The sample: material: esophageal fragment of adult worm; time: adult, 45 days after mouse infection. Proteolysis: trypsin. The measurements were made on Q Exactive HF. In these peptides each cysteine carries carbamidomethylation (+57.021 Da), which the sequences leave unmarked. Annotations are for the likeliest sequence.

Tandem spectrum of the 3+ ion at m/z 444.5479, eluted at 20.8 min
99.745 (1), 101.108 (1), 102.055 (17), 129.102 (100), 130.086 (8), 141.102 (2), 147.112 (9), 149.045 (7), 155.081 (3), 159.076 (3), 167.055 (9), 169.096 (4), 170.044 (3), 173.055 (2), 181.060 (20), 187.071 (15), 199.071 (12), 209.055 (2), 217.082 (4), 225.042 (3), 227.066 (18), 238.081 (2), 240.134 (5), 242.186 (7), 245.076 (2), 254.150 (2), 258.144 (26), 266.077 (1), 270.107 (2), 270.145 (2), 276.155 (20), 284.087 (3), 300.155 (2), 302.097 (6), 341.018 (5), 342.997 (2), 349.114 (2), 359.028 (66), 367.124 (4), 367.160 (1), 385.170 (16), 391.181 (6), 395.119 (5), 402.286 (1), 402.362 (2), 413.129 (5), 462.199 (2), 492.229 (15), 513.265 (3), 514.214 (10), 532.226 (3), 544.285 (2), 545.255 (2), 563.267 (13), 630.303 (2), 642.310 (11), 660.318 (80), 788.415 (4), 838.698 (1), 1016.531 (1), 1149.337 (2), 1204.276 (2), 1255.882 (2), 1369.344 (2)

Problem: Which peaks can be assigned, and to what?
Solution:
147.112,y_1
276.155,y_2
391.181,y_3
492.229,y_4
563.267,y_5
660.318,y_6
788.415,y_7
544.285,y_10^2
245.076,b_2
302.097,b_3
129.102,y_1-H2O
130.086,y_1-NH3
258.144,y_2-H2O
545.255,y_5-H2O
642.310,y_6-H2O
227.066,b_2-H2O
284.087,b_3-H2O
413.129,b_4-H2O
102.055,a_1
217.082,a_2
141.102,internal PA-CO
159.076,internal GE-CO
169.096,internal PA
173.055,internal DG
187.071,internal GE
242.186,internal LK
270.145,internal PAT
300.155,internal GEL
385.170,internal PATD
514.214,internal PATDE
101.108,Imm-K

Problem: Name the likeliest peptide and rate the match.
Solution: EDGELKPATDEK - 99%

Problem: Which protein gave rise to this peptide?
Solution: ATP synthase subunit alpha (G4VLJ0), residues 520 to 531.

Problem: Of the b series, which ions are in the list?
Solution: b2 and b3.

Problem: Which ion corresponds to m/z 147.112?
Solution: The annotation at m/z 147.112 is y_1, which stands for the last residue (K), charge 1+.